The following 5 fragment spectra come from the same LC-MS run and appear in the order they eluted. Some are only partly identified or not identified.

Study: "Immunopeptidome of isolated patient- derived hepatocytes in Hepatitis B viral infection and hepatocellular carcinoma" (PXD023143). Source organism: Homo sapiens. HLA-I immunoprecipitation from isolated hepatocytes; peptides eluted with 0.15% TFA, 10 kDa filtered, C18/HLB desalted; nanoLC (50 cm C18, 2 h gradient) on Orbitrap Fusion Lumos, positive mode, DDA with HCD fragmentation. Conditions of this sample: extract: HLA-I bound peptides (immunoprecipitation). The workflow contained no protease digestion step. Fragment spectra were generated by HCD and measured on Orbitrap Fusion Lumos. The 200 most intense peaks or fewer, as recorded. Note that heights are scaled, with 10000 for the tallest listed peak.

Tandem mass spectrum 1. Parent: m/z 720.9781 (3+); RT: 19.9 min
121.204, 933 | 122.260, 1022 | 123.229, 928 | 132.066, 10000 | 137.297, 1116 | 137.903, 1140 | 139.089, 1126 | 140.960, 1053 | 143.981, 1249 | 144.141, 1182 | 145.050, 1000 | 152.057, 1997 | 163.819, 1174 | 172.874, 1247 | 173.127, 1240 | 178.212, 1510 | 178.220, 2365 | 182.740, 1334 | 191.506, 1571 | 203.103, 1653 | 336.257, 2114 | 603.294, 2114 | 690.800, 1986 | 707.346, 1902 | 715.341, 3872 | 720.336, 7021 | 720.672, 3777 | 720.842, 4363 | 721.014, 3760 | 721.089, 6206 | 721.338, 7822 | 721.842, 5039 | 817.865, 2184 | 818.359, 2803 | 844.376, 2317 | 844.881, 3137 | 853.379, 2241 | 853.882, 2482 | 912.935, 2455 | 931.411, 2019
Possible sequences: none found
Precursor neutral mass: 2159.912 Da

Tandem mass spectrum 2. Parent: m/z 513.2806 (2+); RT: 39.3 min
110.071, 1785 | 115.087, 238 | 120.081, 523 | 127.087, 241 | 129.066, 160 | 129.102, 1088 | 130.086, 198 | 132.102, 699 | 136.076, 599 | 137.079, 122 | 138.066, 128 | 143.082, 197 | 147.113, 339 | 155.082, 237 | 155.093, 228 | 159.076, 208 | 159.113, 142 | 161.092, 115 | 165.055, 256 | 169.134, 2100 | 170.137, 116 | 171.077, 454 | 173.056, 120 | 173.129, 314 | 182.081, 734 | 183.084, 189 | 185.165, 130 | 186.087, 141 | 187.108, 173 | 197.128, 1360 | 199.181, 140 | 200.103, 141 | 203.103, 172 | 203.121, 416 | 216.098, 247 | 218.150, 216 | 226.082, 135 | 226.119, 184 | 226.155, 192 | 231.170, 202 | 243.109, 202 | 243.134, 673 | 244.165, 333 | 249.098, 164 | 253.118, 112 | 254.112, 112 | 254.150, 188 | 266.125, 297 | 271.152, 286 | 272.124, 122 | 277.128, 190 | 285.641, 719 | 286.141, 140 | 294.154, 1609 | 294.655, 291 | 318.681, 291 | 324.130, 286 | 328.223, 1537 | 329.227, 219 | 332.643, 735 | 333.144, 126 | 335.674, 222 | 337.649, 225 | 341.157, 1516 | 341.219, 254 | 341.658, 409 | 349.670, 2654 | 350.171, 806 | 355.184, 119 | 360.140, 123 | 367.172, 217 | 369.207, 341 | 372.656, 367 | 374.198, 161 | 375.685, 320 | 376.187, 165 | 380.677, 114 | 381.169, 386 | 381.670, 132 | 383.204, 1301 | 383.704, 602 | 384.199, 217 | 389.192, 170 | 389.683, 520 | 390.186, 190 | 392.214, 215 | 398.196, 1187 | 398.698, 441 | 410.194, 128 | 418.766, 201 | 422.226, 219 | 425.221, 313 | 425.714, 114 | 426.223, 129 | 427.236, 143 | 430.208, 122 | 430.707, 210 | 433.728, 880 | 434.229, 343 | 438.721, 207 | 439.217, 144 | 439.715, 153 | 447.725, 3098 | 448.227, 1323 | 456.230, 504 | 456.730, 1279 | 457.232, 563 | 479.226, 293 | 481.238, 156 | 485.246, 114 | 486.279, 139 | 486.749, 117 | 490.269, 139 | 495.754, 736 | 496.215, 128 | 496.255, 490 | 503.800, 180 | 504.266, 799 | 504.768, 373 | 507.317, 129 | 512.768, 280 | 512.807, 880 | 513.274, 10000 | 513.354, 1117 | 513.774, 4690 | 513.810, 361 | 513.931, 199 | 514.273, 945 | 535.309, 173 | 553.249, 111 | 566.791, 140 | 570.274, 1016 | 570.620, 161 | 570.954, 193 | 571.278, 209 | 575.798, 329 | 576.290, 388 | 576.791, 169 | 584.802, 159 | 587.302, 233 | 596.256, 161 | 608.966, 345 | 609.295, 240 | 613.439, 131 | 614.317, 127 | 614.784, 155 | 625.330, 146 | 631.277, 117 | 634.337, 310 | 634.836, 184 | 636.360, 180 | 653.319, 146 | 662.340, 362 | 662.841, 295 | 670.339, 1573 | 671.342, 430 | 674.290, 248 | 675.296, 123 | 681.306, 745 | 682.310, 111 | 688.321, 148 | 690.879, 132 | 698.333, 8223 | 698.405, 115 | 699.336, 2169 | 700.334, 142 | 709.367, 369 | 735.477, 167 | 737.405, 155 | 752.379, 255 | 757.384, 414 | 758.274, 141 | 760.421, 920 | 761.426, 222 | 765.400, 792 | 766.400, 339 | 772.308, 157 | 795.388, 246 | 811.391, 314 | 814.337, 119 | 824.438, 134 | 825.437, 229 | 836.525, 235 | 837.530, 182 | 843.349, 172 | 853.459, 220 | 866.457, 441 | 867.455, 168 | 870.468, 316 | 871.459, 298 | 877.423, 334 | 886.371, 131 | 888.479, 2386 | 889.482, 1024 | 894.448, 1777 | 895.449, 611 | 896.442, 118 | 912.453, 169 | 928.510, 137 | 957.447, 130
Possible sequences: unknown
Precursor neutral mass: 1024.547 Da

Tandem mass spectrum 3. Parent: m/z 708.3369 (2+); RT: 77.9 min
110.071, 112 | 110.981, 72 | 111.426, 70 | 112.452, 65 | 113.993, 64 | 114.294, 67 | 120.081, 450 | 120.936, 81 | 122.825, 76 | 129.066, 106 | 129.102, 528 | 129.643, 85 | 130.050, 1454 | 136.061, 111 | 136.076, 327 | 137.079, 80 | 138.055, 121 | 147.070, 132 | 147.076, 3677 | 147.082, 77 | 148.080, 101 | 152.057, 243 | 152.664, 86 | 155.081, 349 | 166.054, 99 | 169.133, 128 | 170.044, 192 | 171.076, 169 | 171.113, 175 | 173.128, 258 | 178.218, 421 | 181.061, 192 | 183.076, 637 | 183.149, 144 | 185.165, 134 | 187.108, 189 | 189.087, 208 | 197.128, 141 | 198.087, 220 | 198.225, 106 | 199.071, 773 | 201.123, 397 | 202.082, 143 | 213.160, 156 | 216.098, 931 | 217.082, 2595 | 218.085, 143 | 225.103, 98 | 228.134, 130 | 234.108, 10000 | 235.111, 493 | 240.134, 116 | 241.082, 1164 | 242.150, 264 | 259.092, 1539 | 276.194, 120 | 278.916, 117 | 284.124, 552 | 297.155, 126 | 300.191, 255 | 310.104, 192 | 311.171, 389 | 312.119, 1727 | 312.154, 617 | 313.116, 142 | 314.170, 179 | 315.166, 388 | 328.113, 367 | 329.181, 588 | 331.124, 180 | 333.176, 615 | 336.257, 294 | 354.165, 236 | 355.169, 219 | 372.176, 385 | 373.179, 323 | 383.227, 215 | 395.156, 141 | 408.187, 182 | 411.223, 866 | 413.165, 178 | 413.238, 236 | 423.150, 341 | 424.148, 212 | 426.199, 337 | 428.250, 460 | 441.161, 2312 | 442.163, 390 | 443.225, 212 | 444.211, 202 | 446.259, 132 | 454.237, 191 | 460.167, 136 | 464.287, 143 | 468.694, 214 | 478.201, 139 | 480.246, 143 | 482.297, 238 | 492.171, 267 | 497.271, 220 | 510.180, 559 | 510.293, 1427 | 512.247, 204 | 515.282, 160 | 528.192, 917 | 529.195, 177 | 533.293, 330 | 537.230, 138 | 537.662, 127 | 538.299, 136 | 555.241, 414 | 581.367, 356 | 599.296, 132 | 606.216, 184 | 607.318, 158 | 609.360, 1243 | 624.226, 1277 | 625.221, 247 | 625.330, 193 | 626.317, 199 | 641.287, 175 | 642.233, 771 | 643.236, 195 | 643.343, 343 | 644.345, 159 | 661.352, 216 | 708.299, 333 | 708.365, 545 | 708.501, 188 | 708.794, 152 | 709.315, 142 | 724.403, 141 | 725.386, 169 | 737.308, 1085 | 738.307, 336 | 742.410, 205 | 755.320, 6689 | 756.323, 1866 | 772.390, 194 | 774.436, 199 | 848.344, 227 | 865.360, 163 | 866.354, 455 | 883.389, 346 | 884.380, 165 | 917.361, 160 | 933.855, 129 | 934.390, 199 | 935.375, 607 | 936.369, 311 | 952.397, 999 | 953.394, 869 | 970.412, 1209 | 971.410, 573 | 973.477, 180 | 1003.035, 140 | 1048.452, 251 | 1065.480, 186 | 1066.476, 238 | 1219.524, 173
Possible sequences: unknown
Precursor neutral mass: 1414.659 Da

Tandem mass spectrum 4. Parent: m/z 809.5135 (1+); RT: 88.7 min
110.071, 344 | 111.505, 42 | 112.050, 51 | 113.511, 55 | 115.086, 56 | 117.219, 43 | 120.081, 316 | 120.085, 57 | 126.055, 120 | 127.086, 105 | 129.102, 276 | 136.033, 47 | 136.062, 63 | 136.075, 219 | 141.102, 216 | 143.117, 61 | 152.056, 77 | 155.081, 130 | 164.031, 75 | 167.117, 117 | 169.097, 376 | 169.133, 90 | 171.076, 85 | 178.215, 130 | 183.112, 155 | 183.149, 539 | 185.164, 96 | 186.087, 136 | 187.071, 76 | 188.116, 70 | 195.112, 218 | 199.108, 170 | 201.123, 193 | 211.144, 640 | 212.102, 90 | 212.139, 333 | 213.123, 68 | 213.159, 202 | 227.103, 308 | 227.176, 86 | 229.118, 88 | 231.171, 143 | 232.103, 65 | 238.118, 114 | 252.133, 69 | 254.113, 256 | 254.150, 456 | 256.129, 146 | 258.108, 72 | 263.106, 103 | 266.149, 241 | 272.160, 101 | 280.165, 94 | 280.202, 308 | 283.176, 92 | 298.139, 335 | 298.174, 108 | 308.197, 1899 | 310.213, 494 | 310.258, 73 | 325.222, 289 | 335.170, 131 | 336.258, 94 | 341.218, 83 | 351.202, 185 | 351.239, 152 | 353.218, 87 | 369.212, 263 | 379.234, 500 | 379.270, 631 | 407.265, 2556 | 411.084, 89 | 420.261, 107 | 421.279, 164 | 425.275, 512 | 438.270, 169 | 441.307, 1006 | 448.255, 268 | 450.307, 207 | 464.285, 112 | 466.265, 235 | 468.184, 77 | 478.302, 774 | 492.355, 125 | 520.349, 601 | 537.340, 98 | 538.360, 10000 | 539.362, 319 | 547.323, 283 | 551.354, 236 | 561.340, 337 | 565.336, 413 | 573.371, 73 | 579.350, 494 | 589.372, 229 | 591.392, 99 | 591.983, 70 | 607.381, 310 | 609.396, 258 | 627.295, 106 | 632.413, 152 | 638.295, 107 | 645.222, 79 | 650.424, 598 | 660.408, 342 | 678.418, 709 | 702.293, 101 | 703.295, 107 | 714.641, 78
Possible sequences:
1. ISAPPLVL (confidence 90%)
Elemental formula: C39H68N8O10; Theoretical neutral mass: 808.5058 Da; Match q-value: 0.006; Precursor neutral mass: 808.506 Da
Fragment ions: 141.10 (int. AP-CO), 167.12 (int. PP-CO), 169.10 (int. AP), 183.15 (int. PL-CO), 195.11 (int. PP), 201.12 (b2), 211.14 (int. PL), 213.16 (y2-H2O), 231.17 (y2), 238.12 (int. SAP-H2O), 256.13 (int. SAP), 266.15 (int. APP), 272.16 (b3), 308.20 (int. PPL), 310.21 (int. PLV), 341.22 (a4), 351.20 (b4-H2O), 369.21 (b4), 379.23 (int. APPL), 407.27 (int. PPLV), 438.27 (a5), 441.31 (y4), 448.26 (b5-H2O), 466.27 (b5), 538.36 (y5), 539.36 (y5 isotope), 551.35 (a6), 561.34 (b6-H2O), 579.35 (b6), 609.40 (y6), 650.42 (a7), 660.41 (b7-H2O), 678.42 (b7)

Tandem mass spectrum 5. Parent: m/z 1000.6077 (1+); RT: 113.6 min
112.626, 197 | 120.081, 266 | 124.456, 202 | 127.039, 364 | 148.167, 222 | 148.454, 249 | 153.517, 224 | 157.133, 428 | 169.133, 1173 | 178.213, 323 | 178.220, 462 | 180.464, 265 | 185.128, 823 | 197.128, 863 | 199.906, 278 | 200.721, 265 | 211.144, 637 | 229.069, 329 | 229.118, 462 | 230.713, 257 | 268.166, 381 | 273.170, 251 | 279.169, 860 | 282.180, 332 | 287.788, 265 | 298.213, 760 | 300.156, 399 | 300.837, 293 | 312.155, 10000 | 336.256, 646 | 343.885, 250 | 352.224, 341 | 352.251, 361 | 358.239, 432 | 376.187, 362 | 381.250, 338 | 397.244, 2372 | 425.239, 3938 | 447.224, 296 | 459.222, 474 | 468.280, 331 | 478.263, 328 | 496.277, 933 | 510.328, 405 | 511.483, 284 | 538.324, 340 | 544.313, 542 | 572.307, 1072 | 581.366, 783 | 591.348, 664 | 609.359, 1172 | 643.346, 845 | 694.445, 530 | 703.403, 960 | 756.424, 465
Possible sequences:
1. (pyro)-QTVILALIF (confidence 85%)
Elemental formula: C50H81N9O12; Theoretical neutral mass: 999.6005 Da; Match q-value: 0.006; Precursor neutral mass: 999.600 Da
Fragment ions: 120.08 (imm(F)), 157.13 (int. LA-CO), 185.13 (int. LA), 279.17 (y2), 298.21 (int. ILA), 312.16 (b3), 397.24 (a4), 425.24 (b4), 510.33 (a5), 538.32 (b5), 581.37 (a6), 591.35 (b6-H2O), 609.36 (b6)